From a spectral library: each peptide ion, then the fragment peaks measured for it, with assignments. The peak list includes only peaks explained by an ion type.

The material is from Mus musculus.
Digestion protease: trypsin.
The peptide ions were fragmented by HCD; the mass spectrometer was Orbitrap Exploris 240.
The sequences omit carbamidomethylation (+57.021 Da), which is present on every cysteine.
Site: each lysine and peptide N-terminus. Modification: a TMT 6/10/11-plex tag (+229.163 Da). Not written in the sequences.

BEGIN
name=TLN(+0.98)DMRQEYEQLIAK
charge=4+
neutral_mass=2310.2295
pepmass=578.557
ProductMz	int [%]	annotation
136.074	18	Y immonium
157.131	2	int IA-CO
185.126	2	int IA
230.166	16	intact tag
240.094	3	int QE-H2O
258.104	2	int QE
293.109	1	int EY
303.218	1	a_1
331.212	4	b_1
376.270	30	y_1
421.165	1	int QEY
444.295	2	b_2
447.306	100	y_2
481.245	6	b_6++
536.761	1	b_7-NH3++
545.241	4	int MRQE
545.274	5	b_7++
559.320	12	b_3
560.388	41	y_3
601.281	1	b_8-NH3++
609.794	42	b_8++
673.469	7	y_4
674.344	33	b_4
682.815	2	b_9-NH3++
691.323	22	b_9++
746.838	1	b_10-H2O++
747.338	2	b_10-H2O++ iso1
755.843	48	b_10++
805.381	4	b_5
810.866	2	b_11-H2O++
811.361	2	b_11-NH3++
811.860	2	b_11-NH3++ iso1
819.871	39	b_11++
876.414	2	b_12++
944.456	4	b_6-NH3
1072.509	1	b_7-NH3
1201.550	4	b_8-NH3
1218.579	1	b_8
1510.681	3	b_10
END
Certainty: 0.99